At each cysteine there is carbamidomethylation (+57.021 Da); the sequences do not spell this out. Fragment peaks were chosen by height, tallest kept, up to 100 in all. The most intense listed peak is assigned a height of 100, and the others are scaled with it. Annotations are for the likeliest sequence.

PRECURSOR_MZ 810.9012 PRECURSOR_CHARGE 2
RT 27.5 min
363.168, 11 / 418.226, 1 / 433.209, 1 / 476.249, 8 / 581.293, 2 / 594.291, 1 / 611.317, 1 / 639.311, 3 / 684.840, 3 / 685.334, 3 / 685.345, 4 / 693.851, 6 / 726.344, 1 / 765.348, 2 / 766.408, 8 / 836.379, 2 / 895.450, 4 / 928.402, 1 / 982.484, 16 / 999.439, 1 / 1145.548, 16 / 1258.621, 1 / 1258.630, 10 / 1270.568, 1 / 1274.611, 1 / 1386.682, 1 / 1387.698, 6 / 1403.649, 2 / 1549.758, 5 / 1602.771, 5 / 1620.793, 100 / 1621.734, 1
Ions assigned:
418.23 → y4
581.29 → y5
766.41 → y7
895.45 → y8
982.48 → y9
1145.55 → y10
1258.63 → y11
1386.68 → y12
693.85 → y12(2+)
1549.76 → y13
363.17 → b3
476.25 → b4
639.31 → b5
726.34 → b6
1274.61 → b11
1403.65 → b12
684.84 → y12-H2O(2+)
685.33 → y12-NH3(2+)
611.32 → a5
1620.79 → prec
685.35 → y12-H2O(2+) iso1
Best hit: AYQLYSEGKYAEAK
Confidence in the match: very strong, 99%
Lower-ranked matches: nothing close
Modified residues: none | Calculated mass: 1619.7831 Da | Mass error: +2.9 ppm | Matched intensity: 90%

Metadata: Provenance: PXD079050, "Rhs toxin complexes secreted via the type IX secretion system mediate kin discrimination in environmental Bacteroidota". The specimen is from Chryseobacterium nematophagum. Sample conditions: material: culture supernatant (secreted proteins); genotype: wild type; time: overnight culture; extract: TCA precipitation. Proteolysis: trypsin. Spectrometer: timsTOF HT.